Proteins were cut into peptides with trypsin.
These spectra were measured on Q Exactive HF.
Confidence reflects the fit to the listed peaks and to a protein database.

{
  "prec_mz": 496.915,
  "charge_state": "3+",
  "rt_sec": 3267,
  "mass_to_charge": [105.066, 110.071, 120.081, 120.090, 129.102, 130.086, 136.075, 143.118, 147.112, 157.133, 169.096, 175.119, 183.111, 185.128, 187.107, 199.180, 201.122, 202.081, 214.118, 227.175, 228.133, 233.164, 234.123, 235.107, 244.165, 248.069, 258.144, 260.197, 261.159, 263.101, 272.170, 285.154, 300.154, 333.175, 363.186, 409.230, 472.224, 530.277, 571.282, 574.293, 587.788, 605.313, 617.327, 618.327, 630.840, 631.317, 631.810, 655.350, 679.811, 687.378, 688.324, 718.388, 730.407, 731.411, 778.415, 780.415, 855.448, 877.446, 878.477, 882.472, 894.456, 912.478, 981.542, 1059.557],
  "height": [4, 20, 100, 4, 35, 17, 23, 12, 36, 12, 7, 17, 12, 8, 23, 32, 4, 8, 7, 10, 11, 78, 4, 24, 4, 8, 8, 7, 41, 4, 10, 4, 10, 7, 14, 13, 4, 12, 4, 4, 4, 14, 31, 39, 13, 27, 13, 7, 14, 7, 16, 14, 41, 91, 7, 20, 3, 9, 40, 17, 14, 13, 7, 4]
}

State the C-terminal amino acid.
Lysine (K)

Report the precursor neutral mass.
It comes to 1487.723 Da, via (m/z − 1.00728) × 3.

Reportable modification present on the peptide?
No, there is none to report.

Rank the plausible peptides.
INSDFGHLLESEK
Confidence: 0.99

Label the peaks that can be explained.
147.112 y1, 363.186 y3, 605.313 y5, 718.388 y6, 855.448 y7, 912.478 y8, 1059.557 y9, 530.277 y9++, 587.788 y10++, 688.324 y12++, 228.133 b2, 129.102 y1-H2O, 130.086 y1-NH3, 258.144 y2-H2O, 894.456 y8-H2O, 679.811 y12-NH3++, 110.071 Imm-H, 120.081 Imm-F

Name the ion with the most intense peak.
m/z 120.081 is labelled Imm-F, which refers to the immonium ion of phenylalanine.

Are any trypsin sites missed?
Missed sites: 0.